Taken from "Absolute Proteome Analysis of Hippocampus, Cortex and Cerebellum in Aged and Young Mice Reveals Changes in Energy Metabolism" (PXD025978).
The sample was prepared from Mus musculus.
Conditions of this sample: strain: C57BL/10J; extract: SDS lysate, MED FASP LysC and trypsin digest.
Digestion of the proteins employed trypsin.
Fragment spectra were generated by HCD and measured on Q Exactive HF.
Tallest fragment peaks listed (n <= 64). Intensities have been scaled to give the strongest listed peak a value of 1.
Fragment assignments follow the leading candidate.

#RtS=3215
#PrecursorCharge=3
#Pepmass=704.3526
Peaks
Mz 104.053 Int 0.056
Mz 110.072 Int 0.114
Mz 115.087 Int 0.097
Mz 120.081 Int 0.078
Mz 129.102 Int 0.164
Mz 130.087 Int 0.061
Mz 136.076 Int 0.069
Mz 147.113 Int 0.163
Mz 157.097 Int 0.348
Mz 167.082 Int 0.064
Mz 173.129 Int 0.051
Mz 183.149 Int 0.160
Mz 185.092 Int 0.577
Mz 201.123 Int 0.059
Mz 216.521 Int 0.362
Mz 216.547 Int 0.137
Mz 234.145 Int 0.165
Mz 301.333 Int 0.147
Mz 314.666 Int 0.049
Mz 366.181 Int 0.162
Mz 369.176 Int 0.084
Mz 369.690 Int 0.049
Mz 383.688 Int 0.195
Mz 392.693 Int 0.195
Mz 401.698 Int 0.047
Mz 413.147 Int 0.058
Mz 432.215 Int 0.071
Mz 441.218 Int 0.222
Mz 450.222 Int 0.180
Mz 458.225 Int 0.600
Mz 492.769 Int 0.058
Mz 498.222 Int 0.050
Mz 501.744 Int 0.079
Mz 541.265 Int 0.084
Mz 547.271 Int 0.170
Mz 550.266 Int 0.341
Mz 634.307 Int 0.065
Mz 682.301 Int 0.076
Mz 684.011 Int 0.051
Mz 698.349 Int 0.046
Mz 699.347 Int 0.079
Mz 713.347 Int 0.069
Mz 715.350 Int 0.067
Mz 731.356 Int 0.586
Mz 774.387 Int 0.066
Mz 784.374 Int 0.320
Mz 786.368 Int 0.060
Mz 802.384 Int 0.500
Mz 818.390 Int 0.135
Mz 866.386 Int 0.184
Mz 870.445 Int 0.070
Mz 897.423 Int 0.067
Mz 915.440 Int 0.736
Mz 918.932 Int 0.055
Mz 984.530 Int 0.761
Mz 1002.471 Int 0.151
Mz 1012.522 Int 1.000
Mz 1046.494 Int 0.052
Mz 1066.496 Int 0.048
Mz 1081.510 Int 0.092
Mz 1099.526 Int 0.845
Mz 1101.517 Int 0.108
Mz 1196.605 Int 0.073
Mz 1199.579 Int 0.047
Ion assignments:
mz,ion
147.113,y1 +K
234.145,y2 +S
450.222,y4 +TD
547.271,y5 +P
634.307,y6 +S
731.356,y7 +P
366.181,y7^2
818.390,y8 +S
915.440,y9 +P
458.225,y9^2
1002.471,y10 +S
501.744,y10^2
1099.526,y11 +P
550.266,y11^2
314.666,b6^2
715.350,b7 +S
802.384,b8 +S
401.698,b8^2
1012.522,b10 +PI
1196.605,b12 +PS
129.102,y1-H2O
130.087,y1-NH3
713.347,y7-H2O
897.423,y9-H2O
1081.510,y11-H2O
541.265,y11-H2O^2
120.081,b2-NH3^2
784.374,b8-H2O
392.693,b8-H2O^2
441.218,b9-H2O^2
774.387,b16-NH3^2
984.530,a10
698.349,p-H2O^3
157.097,int(PS-CO)
167.082,int(PS-H2O)
185.092,int(PS)
369.176,int(PSPS)
498.222,int(PSPTD)
104.053,imm M
Ranked matches:
  VRMGPSSSPIPSPSPSPTDSK 99%
Calculated monoisotopic mass: 2110.0365 Da | Error: -0.2 ppm | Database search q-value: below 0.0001 | Protein: Protein kinase C gamma type (Prkcg, P63318) | Protein positions: 315-335 | Organism: Mus musculus | Stretches of unproven order: V1-S6, P9-I10, T18-D19